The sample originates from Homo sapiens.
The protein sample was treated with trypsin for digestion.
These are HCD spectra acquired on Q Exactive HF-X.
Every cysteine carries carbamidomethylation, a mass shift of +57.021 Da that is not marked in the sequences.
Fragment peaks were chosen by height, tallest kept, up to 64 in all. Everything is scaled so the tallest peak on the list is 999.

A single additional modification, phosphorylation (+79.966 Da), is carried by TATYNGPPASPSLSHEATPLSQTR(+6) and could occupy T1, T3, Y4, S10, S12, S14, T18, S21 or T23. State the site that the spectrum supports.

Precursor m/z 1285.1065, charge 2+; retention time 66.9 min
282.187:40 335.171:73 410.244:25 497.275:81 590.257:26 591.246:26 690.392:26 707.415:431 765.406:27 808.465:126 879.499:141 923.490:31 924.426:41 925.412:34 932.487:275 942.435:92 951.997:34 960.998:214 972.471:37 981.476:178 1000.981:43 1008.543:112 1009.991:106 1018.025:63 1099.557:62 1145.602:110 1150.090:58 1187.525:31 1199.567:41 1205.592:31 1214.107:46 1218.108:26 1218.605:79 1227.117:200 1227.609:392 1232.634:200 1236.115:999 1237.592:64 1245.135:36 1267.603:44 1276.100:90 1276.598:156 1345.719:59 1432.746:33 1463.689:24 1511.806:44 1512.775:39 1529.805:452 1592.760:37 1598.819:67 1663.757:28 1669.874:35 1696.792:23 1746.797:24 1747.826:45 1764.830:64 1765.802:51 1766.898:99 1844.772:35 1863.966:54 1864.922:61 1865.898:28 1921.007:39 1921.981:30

S10 carries the modification: TATYNGPPAS(ph)PSLSHEATPLSQTR(+6). Placement on S10 fits y14^2 at 765.406, y13 at 1432.746 and y14 at 1529.805; placement on S12 does not. y11 at 1232.634, y12 at 1345.719 and y14 at 1529.805 can be explained by S10 but not by S14. Compatible with y18^2 at 981.476, y19^2 at 1009.991 and y15 at 1696.792: S10. Not compatible: Y4.

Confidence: 99%
Identified fragments:
282.187: y2
410.244: y3
497.275: y4
590.257: b6-H2O
591.246: b6-NH3
690.392: y6-NH3
707.415: y6
765.406: y14^2
808.465: y7
879.499: y8
932.487: y18-H3PO4^2
942.435: b10-H3PO4
960.998: y19-H3PO4^2
972.471: y18-H2O^2
981.476: y18^2
1000.981: y19-H2O^2
1008.543: y9
1009.991: y19^2
1018.025: y20-H3PO4^2
1099.557: y21-H3PO4^2
1145.602: y10
1232.634: y11
1236.115: parent-H3PO4^2
1276.100: parent-H2O^2
1276.598: parent-NH3^2
1345.719: y12
1432.746: y13
1463.689: b15-H3PO4
1511.806: y14-H2O
1512.775: y14-NH3
1529.805: y14
1598.819: y15-H3PO4
1669.874: y16-H3PO4
1696.792: y15
1764.830: b18-H3PO4
1844.772: b18-H2O
1863.966: y18-H3PO4